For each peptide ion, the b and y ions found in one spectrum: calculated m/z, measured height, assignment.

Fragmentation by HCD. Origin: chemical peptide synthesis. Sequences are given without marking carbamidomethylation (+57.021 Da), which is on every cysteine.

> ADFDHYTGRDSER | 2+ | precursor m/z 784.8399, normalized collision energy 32
175.119	25	y1
391.194	24	y3
506.221	4	y4
560.760	100	y9++
586.226	5	b5
618.274	5	y10++
691.808	49	y11++
697.784	2	b12++
749.289	5	b6
983.454	3	y8
1178.486	8	b10
1394.561	3	b12

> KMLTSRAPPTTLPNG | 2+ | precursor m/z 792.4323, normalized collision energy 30
190.082	9	y2
287.135	100	y3
373.227	3	b3
400.219	8	y4
542.303	3	b10++
592.826	14	b11++
649.368	19	b12++
717.408	6	b6
728.385	3	y14++
754.916	3	b14++
788.445	8	b7
796.420	7	y8
885.497	3	b8
1083.598	3	b10
1110.590	2	y11
1184.646	6	b11
1211.638	5	y12
1297.730	30	b12
1324.722	3	y13

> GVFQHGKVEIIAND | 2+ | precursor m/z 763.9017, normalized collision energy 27
134.045	3	y1
157.097	6	b2
248.088	55	y2
304.166	10	b3
319.125	45	y3
432.209	31	y4
491.759	26	b9++
545.293	6	y5
548.293	100	y10++
548.301	100	b10++
569.283	18	b5
604.843	66	b11++
612.323	6	y11++
640.362	66	b12++
674.336	5	y6
685.857	26	y12++
697.383	30	b13++
754.399	18	b7
853.468	15	b8
958.520	22	y9
982.510	29	b9
1095.579	96	y10
1095.595	96	b10
1208.679	65	b11
1279.716	26	b12

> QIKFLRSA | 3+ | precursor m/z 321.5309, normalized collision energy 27
177.087	7	y2
223.640	1	y4++
242.150	1	b2
297.174	3	y5++
333.188	100	y3
361.221	17	y6++
393.753	1	b6++
417.763	3	y7++
437.269	6	b7++
446.272	94	y4
593.341	67	y5
721.436	10	y6

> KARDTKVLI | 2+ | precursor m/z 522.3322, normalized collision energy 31
132.102	17	y1
245.186	37	y2
350.709	11	b6++
400.243	43	b7++
456.785	100	b8++
471.267	8	b4
700.410	25	b6
799.478	36	b7

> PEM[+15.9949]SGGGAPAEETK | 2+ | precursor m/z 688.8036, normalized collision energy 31
147.113	20	y1
227.103	82	b2
248.160	54	y2
374.138	68	b3
377.203	20	y3
461.170	16	b4
502.238	5	y11++
506.246	13	y4
518.192	9	b5
575.213	3	b6
575.756	20	y12++
577.283	4	y5
640.277	11	y13++
674.336	100	y6
703.272	36	b8
745.373	12	y7
802.394	25	y8
859.416	37	y9
871.361	24	b10
916.437	48	y10
1000.404	8	b11
1003.469	79	y11
1129.447	13	b12
1150.505	47	y12
1230.494	4	b13
1279.547	8	y13

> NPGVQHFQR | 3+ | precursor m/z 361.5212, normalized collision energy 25
175.119	12	y1
212.103	6	b2
225.627	6	y3++
269.124	1	b3
294.156	28	y4++
303.178	29	y2
358.185	29	y5++
368.193	1	b4
407.720	25	y6++
436.230	100	y7++
450.246	69	y3
484.757	54	y8++
496.251	1	b5
587.305	29	y4
715.363	14	y5
814.432	2	y6
871.453	3	y7

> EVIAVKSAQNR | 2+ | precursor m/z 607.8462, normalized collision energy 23
175.119	3	y1
229.118	29	b2
289.162	3	y2
342.202	23	b3
413.239	53	b4
417.220	8	y3
437.249	32	y8++
488.258	14	y4
493.791	85	y9++
512.308	43	b5
543.325	17	y10++
575.290	85	y5
640.403	5	b6
703.385	100	y6
727.435	10	b7
802.453	49	y7
873.490	50	y8
986.574	15	y9

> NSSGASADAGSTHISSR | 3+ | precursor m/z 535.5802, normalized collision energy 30
175.119	11	y1
202.082	56	b2
262.151	6	y2
289.114	9	b3
300.167	5	y5++
349.183	29	y3
417.173	7	b5
422.717	9	y8++
458.236	41	y9++
462.267	21	y4
515.749	39	y10++
551.268	40	y11++
594.784	100	y12++
599.326	19	y5
630.302	25	y13++
658.813	84	y14++
700.374	14	y6
702.329	74	y15++
745.845	14	y16++
787.406	23	y7
844.427	66	y8
915.464	19	y9
1030.491	35	y10
1101.528	9	y11
1188.560	7	y12

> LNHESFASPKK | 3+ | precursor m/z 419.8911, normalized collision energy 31
147.113	85	y1
275.208	22	y2
365.193	25	b3
372.261	100	y3
459.293	69	y4
515.769	52	y9++
530.330	65	y5
556.280	25	b10++
572.791	30	y10++
581.268	46	b5
728.336	25	b6
799.373	24	b7

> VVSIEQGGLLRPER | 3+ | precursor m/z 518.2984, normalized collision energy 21
175.119	1	y1
199.144	21	b2
286.176	3	b3
335.703	1	y5++
392.245	1	y6++
399.260	1	b4
401.214	1	y3
420.756	1	y7++
449.267	2	y8++
513.296	4	y9++
528.303	1	b5
576.840	1	b11++
577.817	12	y10++
634.359	7	y11++
656.361	1	b6
677.875	100	y12++
727.410	5	y13++

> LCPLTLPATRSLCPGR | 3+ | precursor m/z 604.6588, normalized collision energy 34
165.100	1	y3++
175.119	3	y1
274.122	9	b2
329.193	1	y3
371.175	1	b3
489.224	1	y4
509.267	1	y9++
557.793	14	y10++
605.834	1	b11++
614.335	6	y11++
664.859	24	y12++
689.340	1	y6
721.401	11	y13++
742.392	1	b13++
769.927	100	y14++
819.429	1	b15++
849.943	1	y15++
1114.579	1	y10
1210.661	1	b11